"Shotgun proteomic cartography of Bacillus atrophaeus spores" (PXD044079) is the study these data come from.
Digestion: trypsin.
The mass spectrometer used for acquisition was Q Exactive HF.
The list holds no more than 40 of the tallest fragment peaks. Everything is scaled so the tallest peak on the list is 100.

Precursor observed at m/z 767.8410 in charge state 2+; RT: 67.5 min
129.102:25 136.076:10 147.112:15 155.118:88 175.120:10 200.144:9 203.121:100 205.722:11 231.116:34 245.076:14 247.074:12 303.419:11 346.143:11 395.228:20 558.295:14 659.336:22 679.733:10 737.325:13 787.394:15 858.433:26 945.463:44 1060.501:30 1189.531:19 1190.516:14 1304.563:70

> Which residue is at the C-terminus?
Residue: lysine (K).

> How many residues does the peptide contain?
Residue count: 13.

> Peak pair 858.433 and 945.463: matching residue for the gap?
The gap equals 87.030 and corresponds to serine (S), which has a residue mass of 87.032.

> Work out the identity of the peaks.
y1: 147.112
y3: 395.228
y4: 558.295
y5: 659.336
y6: 787.394
y7: 858.433
y8: 945.463
y9: 1060.501
y10: 1189.531
y11: 1304.563
b2: 231.116
b3: 346.143
y1-H2O: 129.102
a2: 203.121
internal DE: 245.076
internal MD: 247.074
Imm-Y: 136.076

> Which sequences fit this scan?
VMDEN[+0.9840]SAQTYTFK
Match confidence: 99%

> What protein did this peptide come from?
Dihydrolipoyl dehydrogenase (BATR1942_05075, A0ABM5LVS4), residues 129 to 141.

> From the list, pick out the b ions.
b2 and b3.

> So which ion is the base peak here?
m/z 203.121 = a2; the first 2 residues (VM), charge 1+, minus CO.

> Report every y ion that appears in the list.
y1, y3, y4, y5, y6, y7, y8, y9, y10 and y11.